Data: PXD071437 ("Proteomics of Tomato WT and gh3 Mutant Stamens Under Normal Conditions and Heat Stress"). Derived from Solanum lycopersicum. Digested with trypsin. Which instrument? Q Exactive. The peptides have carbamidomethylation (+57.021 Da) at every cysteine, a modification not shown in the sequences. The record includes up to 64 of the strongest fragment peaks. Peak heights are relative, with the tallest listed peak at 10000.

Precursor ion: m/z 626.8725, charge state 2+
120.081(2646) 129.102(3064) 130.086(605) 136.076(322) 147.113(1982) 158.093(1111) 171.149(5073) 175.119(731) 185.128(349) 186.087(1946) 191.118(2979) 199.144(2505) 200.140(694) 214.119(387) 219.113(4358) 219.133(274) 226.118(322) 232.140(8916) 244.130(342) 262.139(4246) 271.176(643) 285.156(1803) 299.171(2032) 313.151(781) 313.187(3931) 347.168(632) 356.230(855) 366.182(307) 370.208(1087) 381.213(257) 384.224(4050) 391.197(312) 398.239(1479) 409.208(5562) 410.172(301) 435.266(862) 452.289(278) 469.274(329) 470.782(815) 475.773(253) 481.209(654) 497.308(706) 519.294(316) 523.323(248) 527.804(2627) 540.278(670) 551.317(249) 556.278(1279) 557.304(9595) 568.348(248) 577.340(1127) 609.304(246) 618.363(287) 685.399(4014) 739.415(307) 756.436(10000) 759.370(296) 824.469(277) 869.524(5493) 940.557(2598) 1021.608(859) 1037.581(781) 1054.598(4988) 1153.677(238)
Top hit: VVNALAKPIDGR
Confidence: very strong
Could also be: none found
Modified residues: none; Formula: C55H97N17O16; Backbone bonds with an ion: 10 of 11; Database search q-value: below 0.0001; Source protein: ATP synthase subunit alpha, chloroplastic (atpA, Q2MIB5)
Identified fragments: 175.119 y(1) | 232.140 y(2) | 347.168 y(3) | 557.304 y(5) | 685.399 y(6) | 756.436 y(7) | 869.524 y(8) | 435.266 y(8)²⁺ | 940.557 y(9) | 470.782 y(9)²⁺ | 1054.598 y(10) | 527.804 y(10)²⁺ | 1153.677 y(11) | 577.340 y(11)²⁺ | 199.144 b(2) | 313.187 b(3) | 384.224 b(4) | 497.308 b(5) | 568.348 b(6) | 1021.608 b(10) | 158.093 y(1)-NH3 | 540.278 y(5)-NH3 | 739.415 y(7)-NH3 | 370.208 y(7)-NH3²⁺ | 1037.581 y(10)-NH3 | 519.294 y(10)-NH3²⁺ | 551.317 b(6)-NH3 | 171.149 a(2) | 356.230 a(4) | 618.363 parent-NH3²⁺ | 185.128 AL internal | 186.087 NA internal | 200.140 AK internal | 214.119 VN internal | 285.156 VNA internal | 299.171 NAL internal | 398.239 VNAL internal